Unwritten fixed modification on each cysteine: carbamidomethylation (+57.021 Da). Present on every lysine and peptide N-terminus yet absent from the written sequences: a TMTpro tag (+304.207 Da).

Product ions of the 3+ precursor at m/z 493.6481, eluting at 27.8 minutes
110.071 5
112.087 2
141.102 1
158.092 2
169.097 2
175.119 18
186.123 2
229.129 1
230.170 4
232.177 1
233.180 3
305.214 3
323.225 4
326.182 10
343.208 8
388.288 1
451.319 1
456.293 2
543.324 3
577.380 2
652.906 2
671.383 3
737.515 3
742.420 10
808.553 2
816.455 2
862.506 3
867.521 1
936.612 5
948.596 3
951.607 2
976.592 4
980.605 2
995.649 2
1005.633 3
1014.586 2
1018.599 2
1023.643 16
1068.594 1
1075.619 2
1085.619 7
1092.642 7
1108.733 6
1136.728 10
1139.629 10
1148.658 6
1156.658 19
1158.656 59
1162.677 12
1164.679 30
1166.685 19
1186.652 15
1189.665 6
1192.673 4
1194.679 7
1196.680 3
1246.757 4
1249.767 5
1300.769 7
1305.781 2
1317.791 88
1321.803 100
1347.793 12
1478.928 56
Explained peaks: y1+ +R (175.119), y3+ +PA (343.208), y4+ +I (456.293), y5+ +S (543.324), y6+ +Q (671.383), y7+ +A (742.420), b1+ +K (737.515), b2+ +A (808.553), b3+ +Q (936.612), b4+ +S (1023.643), b5+ +I (1136.728), b7++ +PA (652.906), y1-NH3+ (158.092), y2-NH3+ (229.129), y3-NH3+ (326.182), b4-H2O+ (1005.633), a4+ (995.649), a5+ (1108.733), prec+ (1478.928), imm R-NH3 (112.087), intact tag (305.214)
Assignment: KAQSIPAR
ID confidence: very high, 99%
PTMs: only the fixed ones | Chemical formula: C53[13C]14H117N15[15N]4O17 | Monoisotopic mass: 1477.9226 Da | Explained intensity: 26% | Backbone bonds with an ion: 6 of 7 | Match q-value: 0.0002 | Protein: Craniofacial development protein 1 (Cfdp1, Q75UQ2) | Location: 54-61 | Observed mass: 1477.922 Da | Residues the ladder does not order: P6-A7

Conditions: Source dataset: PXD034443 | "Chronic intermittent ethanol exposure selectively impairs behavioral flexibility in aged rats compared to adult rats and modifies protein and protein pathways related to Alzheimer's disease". Taxon: Rattus norvegicus. The protein sample was treated with trypsin for digestion. Acquired on Q Exactive HF.